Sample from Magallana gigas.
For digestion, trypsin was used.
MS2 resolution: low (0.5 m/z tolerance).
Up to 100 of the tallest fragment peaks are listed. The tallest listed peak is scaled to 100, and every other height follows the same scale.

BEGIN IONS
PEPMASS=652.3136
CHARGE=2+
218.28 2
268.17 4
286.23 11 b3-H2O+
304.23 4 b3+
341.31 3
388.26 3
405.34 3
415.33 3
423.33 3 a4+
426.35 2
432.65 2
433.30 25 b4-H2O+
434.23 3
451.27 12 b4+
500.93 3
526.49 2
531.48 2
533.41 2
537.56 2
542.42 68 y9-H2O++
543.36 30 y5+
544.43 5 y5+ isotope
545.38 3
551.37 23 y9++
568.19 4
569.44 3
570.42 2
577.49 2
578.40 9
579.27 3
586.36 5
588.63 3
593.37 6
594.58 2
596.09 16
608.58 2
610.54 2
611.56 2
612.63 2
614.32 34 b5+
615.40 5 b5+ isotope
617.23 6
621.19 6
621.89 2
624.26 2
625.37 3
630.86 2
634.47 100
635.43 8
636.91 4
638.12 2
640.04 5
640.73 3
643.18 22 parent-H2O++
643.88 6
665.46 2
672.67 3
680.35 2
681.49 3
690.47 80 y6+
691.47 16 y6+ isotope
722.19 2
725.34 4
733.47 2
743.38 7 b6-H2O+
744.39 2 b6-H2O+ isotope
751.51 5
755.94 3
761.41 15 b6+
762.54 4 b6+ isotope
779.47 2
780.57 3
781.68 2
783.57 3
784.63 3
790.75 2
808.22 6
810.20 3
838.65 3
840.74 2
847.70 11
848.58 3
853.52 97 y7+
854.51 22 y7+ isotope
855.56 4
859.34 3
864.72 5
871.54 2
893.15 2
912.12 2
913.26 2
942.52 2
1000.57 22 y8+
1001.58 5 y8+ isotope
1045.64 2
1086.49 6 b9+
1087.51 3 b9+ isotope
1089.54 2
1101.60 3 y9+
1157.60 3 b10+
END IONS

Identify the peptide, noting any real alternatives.
DSTFYFPDIAK
Reliability: 99%